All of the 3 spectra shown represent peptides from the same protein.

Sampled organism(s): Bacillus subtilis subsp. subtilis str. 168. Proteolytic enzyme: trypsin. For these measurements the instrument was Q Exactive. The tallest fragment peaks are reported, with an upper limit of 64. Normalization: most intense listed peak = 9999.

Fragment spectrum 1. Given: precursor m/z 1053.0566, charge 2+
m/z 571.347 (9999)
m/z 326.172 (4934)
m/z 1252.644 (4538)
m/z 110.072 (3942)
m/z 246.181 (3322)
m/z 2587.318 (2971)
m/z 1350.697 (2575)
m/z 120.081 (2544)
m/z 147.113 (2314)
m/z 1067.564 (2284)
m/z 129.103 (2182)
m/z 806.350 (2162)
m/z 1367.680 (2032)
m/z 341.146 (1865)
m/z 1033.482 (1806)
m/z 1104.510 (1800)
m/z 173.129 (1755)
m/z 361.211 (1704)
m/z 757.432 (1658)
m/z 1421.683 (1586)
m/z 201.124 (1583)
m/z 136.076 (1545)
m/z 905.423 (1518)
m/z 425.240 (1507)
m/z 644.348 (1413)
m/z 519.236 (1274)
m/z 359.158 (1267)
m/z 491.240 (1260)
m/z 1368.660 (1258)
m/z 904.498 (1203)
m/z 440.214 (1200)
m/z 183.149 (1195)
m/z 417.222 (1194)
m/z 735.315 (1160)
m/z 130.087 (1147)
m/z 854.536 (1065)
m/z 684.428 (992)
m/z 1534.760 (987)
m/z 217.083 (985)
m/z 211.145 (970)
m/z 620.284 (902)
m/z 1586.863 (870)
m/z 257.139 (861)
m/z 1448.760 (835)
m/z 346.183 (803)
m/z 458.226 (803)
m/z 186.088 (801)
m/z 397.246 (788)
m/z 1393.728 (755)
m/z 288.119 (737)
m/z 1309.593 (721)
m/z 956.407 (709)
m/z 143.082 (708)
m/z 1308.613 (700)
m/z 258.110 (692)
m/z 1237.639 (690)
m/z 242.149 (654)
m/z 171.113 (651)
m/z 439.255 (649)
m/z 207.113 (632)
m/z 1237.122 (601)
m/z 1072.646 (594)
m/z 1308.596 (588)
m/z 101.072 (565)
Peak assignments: 101.072 imm Q, 110.072 imm H, 120.081 imm F, 129.103 y1-18, 130.087 y1-17, 136.076 imm Y, 147.113 y1, 171.113 int AV, 183.149 int LP-28, 207.113 a2, 211.145 int LP, 217.083 int TD, 246.181 y2, 288.119 int TDA, 326.172 int PID, 361.211 y3, 425.240 int PIDV, 439.255 int LPID, 491.240 a4, 519.236 b4, 571.347 y5, 620.284 b5, 684.428 y6, 735.315 b6, 806.350 b7, 854.536 y8, 905.423 b8, 1033.482 b9, 1072.646 y10, 1104.510 b10, 1308.596 b12, 1309.593 b12 M+1, 1421.683 b13, 1534.760 b14, 1586.863 y15
Candidate sequences: {"AYFHTDAVQAFGLLPIDVK": "99%"}

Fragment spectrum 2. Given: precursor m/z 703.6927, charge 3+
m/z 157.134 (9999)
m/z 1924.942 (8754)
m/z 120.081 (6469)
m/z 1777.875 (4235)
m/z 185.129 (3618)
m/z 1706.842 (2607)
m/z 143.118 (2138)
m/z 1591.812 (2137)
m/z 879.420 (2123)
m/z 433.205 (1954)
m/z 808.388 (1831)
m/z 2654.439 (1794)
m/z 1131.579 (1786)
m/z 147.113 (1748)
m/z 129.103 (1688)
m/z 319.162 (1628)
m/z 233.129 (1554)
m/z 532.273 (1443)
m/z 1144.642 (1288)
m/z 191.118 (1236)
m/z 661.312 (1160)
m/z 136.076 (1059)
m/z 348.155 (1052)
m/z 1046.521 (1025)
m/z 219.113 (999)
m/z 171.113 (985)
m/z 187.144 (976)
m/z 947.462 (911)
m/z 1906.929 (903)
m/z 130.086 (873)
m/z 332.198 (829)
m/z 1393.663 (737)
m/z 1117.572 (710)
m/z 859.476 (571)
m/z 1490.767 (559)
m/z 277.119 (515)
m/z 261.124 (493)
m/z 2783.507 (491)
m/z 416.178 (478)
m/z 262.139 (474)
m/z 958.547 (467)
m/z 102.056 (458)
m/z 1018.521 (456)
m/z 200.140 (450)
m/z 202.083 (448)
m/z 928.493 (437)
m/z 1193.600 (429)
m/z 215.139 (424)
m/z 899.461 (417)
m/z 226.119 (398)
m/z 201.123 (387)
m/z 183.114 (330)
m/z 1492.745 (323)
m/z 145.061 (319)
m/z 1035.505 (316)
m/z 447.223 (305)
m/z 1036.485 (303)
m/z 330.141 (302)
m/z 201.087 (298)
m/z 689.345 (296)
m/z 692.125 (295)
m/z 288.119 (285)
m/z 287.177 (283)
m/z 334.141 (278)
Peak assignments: 102.056 imm E, 120.081 imm F, 129.103 y1-18, 130.086 y1-17, 143.118 int VA-28, 147.113 y1, 157.134 a2, 171.113 int VA, 185.129 b2, 187.144 int TL-28, 191.118 int FA-28, 215.139 int TL, 219.113 int FA, 262.139 y2, 277.119 int FE, 288.119 int ADT, 319.162 y3, 332.198 b3, 334.141 int FAD, 348.155 int AFE, 416.178 y4-17, 433.205 y4, 447.223 int IFAD, 532.273 y5, 661.312 y6, 689.345 y13^2, 808.388 y7, 879.420 y8, 1035.505 y10, 1131.579 b11, 1490.767 y14, 1591.812 y15, 1706.842 y16, 1777.875 y17, 1906.929 y18-18, 1924.942 y18
Candidate sequences: {"AIFADTLRDAGVAFEVNGDK": "99%"}

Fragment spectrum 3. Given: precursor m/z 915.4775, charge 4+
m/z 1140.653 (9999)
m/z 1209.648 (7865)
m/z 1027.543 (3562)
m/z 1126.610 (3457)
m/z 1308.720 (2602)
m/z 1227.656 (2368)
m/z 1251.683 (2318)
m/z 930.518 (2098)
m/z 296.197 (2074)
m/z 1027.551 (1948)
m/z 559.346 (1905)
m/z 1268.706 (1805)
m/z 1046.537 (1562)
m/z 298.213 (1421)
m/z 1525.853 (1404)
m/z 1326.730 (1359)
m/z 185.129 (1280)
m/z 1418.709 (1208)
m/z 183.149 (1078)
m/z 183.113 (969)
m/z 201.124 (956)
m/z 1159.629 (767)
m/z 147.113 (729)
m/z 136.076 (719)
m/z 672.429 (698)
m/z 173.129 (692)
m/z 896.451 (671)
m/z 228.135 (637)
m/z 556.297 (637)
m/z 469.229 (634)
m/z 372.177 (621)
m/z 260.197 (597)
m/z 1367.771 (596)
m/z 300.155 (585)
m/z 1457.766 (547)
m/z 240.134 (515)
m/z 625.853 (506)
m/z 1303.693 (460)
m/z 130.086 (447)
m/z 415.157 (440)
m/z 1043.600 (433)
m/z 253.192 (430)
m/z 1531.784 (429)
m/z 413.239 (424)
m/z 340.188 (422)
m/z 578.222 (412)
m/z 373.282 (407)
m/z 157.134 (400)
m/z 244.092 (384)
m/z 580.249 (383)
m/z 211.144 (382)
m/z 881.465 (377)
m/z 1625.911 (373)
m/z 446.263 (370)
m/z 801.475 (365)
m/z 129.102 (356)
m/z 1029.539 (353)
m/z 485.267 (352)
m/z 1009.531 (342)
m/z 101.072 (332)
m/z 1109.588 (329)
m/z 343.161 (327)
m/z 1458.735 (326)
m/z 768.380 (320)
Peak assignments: 101.072 imm Q, 129.102 y1-18, 130.086 y1-17, 136.076 imm Y, 147.113 y1, 157.134 int AL-28, 173.129 int VT-28, 183.113 int VT-18, 183.149 int PI-28, 185.129 int AL, 201.124 int VT, 211.144 int PI, 228.135 int VQ, 244.092 int NE, 260.197 y2, 300.155 int EIG, 340.188 int PIE, 343.161 int NEV, 372.177 int IEE, 373.282 y3, 413.239 int IGEL, 415.157 int GNNE, 469.229 int PIEE, 559.346 y5, 625.853 y11-18^2, 672.429 y6, 801.475 y7, 896.451 b16^2, 930.518 y8, 1009.531 b9-18, 1027.543 b9, 1043.600 y9, 1109.588 b10-17, 1126.610 b10, 1140.653 y10, 1209.648 b11-18, 1227.656 b11, 1251.683 y11-17, 1268.706 y11, 1308.720 b12-18, 1326.730 b12, 1367.771 y12, 1457.766 b13, 1525.853 y14
Candidate sequences: {"EALRDDTILVTVMYGNNEVGTVQPIEEIGELLK": "99%"}

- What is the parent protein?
  Putative cysteine desulfurase IscS 1 (iscS1, O34599).

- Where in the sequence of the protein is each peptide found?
  EALRDDTILVTVMYGNNEVGTVQPIEEIGELLK (135-167), AYFHTDAVQAFGLLPIDVK (171-189), AIFADTLRDAGVAFEVNGDK (269-288).

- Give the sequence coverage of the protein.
  The peptides cover 72 of the 379 residues, i.e. 19%.